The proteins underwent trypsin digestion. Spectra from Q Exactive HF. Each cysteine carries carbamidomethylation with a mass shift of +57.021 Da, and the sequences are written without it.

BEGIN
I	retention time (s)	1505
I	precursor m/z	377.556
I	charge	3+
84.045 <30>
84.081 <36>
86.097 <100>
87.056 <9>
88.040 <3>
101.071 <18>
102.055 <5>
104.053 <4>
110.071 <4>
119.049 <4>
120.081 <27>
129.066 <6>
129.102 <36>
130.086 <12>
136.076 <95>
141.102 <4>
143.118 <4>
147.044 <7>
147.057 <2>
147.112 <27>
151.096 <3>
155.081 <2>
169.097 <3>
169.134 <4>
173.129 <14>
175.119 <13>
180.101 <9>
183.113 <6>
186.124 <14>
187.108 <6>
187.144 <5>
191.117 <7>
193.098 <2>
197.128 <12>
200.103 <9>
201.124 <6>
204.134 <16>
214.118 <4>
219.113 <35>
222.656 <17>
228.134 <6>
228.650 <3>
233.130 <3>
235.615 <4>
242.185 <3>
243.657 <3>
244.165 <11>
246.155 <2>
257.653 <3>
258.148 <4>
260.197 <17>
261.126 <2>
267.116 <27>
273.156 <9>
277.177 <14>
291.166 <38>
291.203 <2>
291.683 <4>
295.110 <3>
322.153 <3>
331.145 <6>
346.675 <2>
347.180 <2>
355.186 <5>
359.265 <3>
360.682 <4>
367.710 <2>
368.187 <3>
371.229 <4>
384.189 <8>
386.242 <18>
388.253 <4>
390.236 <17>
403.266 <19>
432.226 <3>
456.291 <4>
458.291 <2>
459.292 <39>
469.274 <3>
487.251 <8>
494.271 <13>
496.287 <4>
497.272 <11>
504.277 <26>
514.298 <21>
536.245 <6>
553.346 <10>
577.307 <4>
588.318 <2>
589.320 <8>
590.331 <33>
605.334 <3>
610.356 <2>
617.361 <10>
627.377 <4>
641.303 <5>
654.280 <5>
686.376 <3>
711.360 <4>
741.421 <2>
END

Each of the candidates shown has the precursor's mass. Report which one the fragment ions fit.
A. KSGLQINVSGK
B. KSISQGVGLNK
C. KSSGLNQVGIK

Answer: A

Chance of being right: 99%
Fragment annotation: immonium Q-NH3 84.045 | immonium K-NH3 84.081 | immonium L/I 86.097 | immonium N 87.056 | immonium Q 101.071 | y1-H2O 129.102 | y1-NH3 130.086 | y1 147.112 | y2-H2O 186.124 | y2-NH3 187.108 | y2 204.134 | b5++ 257.653 | b3 273.156 | y3 291.166 | b4 386.242 | y4 390.236 | internal-LQIN 469.274 | y5-NH3 487.251 | b5-H2O 496.287 | b5-NH3 497.272 | y5 504.277 | b5 514.298 | b6-NH3 610.356 | y6 617.361 | b6 627.377 | b7 741.421